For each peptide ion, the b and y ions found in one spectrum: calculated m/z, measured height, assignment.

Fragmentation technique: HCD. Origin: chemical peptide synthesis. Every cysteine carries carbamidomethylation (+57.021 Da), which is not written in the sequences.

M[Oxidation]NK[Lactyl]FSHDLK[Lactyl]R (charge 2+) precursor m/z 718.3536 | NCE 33
175.119 ... 30% (y1) | 262.086 ... 13% (b2) | 370.706 ... 6% (y5++) | 375.235 ... 14% (y2) | 414.222 ... 5% (y6++) | 462.202 ... 46% (b3) | 487.756 ... 6% (y7++) | 488.319 ... 34% (y3)
587.814 ... 34% (y8++) | 603.346 ... 36% (y4) | 609.270 ... 3% (b4) | 644.836 ... 19% (y9++) | 696.302 ... 1% (b5) | 740.405 ... 40% (y5) | 827.437 ... 100% (y6) | 833.361 ... 3% (b6)
948.388 ... 7% (b7) | 974.505 ... 98% (y7) | 1061.472 ... 4% (b8) | 1174.621 ... 29% (y8) | 1261.588 ... 4% (b9) | 1288.664 ... 9% (y9)

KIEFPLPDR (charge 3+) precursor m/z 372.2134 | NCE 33
175.119 ... 61% (y1) | 186.118 ... 1% (b3++) | 194.103 ... 7% (y3++) | 242.186 ... 2% (b2) | 290.146 ... 11% (y2) | 371.229 ... 9% (b3) | 387.199 ... 100% (y3) | 500.283 ... 10% (y4)
518.297 ... 45% (b4) | 597.336 ... 2% (y5) | 615.350 ... 4% (b5)

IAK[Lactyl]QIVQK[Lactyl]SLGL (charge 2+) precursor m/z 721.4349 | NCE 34
132.102 ... 21% (y1) | 185.128 ... 22% (b2) | 189.123 ... 58% (y2) | 302.207 ... 11% (y3) | 363.231 ... 8% (b6++) | 385.245 ... 94% (b3) | 513.303 ... 100% (b4) | 527.319 ... 32% (b8++)
589.356 ... 11% (y5) | 626.387 ... 85% (b5) | 717.414 ... 19% (y6) | 725.456 ... 68% (b6) | 853.514 ... 39% (b7) | 1053.630 ... 11% (b8)

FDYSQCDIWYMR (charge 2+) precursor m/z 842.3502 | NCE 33
175.119 ... 49% (y1) | 263.103 ... 56% (b2) | 306.159 ... 25% (y2) | 426.166 ... 11% (b3) | 469.223 ... 51% (y3) | 513.198 ... 5% (b4) | 641.257 ... 2% (b5) | 655.302 ... 77% (y4)
768.386 ... 57% (y5) | 801.287 ... 2% (b6) | 883.413 ... 42% (y6) | 916.314 ... 3% (b7) | 1043.444 ... 96% (y7) | 1171.502 ... 53% (y8) | 1258.534 ... 100% (y9) | 1421.598 ... 25% (y10)
1536.625 ... 11% (y11)

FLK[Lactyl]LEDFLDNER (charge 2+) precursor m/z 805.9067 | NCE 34
175.119 ... 42% (y1) | 261.160 ... 17% (b2) | 304.162 ... 6% (y2) | 418.204 ... 33% (y3) | 461.276 ... 59% (b3) | 533.231 ... 13% (y4) | 646.315 ... 15% (y5) | 793.384 ... 48% (y6)
908.411 ... 44% (y7) | 1037.453 ... 81% (y8) | 1150.537 ... 100% (y9) | 1350.654 ... 41% (y10) | 1463.738 ... 3% (y11)

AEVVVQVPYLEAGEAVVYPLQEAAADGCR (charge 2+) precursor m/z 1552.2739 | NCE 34
175.119 ... 19% (y1) | 201.087 ... 32% (b2) | 300.155 ... 71% (b3) | 335.150 ... 7% (y2) | 392.171 ... 69% (y3) | 399.224 ... 79% (b4) | 498.292 ... 40% (b5) | 507.198 ... 8% (y4)
578.235 ... 14% (y5) | 626.351 ... 40% (b6) | 649.272 ... 7% (y6) | 720.309 ... 21% (y7) | 725.419 ... 18% (b7) | 977.411 ... 8% (y9) | 1187.547 ... 100% (y11) | 1350.611 ... 51% (y12)
1449.679 ... 31% (y13) | 1548.748 ... 10% (y14) | 1619.785 ... 9% (y15) | 1805.849 ... 9% (y17) | 1876.886 ... 11% (y18)

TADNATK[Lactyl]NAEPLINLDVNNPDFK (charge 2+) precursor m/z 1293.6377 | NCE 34
147.113 ... 10% (y1) | 173.092 ... 9% (b2) | 288.119 ... 12% (b3) | 294.181 ... 50% (y2) | 402.162 ... 13% (b4) | 409.208 ... 5% (y3) | 473.199 ... 40% (b5) | 506.261 ... 77% (y4)
574.247 ... 7% (b6) | 620.304 ... 30% (y5) | 734.347 ... 55% (y6) | 774.363 ... 13% (b7) | 833.415 ... 39% (y7) | 888.406 ... 5% (b8) | 948.442 ... 29% (y8) | 959.443 ... 21% (b9)
1061.526 ... 16% (y9) | 1088.485 ... 12% (b10) | 1175.569 ... 47% (y10) | 1288.653 ... 18% (y11) | 1401.737 ... 6% (y12) | 1498.790 ... 100% (y13) | 1627.833 ... 17% (y14) | 1812.913 ... 10% (y16)

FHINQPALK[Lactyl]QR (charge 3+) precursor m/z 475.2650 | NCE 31
152.092 ... 2% (y2++) | 175.119 ... 27% (y1) | 252.150 ... 7% (y3++) | 256.634 ... 4% (b4++) | 285.135 ... 26% (b2) | 303.178 ... 17% (y2) | 308.692 ... 5% (y4++) | 320.664 ... 11% (b5++)
369.190 ... 10% (b6++) | 392.737 ... 11% (y6++) | 398.219 ... 15% (b3) | 404.709 ... 1% (b7++) | 456.767 ... 1% (y7++) | 503.294 ... 58% (y3) | 512.262 ... 19% (b4) | 570.330 ... 1% (y9++)
616.378 ... 100% (y4) | 625.338 ... 1% (b10++) | 640.320 ... 54% (b5) | 687.415 ... 28% (y5) | 737.373 ... 11% (b6) | 784.468 ... 22% (y6) | 808.410 ... 6% (b7) | 921.494 ... 2% (b8)